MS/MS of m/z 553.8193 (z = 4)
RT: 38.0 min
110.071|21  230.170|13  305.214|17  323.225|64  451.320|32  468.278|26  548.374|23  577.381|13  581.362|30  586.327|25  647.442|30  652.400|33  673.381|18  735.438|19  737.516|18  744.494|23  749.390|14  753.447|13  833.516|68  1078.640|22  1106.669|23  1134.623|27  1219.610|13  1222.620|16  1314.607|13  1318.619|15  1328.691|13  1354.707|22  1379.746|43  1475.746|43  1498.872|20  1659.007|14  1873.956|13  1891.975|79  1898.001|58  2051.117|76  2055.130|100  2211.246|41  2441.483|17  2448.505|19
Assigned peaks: y1 +K[+304.2071] (451.320), y2 +P (548.374), y4 +ER (833.516), y6 +WD (1134.623), y9 +PED (1475.746), b1 +[+304.2071]-K[+304.2071] (737.516), b4 +PED (1078.640), b6 +WD (1379.746), intact tag (305.214)
Likeliest peptide: [+304.2071]-K[+304.2071]PEDWDERPK[+304.2071]
P(correct): 99%
Could also be: none found
Elemental formula: C81[13C]21H161N19[15N]6O28 | Precursor mass error: +0.5 ppm | Matched intensity: 25% | Precursor neutral mass: 2211.248 Da

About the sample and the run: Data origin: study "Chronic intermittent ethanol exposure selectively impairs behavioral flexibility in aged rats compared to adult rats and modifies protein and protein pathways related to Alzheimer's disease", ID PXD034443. Sample: Rattus norvegicus. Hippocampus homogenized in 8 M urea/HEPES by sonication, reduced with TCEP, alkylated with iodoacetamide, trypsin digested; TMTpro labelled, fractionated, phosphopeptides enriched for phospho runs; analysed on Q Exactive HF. Conditions of this sample: material: hippocampus; time: aged (70 weeks old at start); tmt mix: ethanol gavage and water gavage rats; fraction: 4. Enzyme: trypsin. The measurements were made on Q Exactive HF.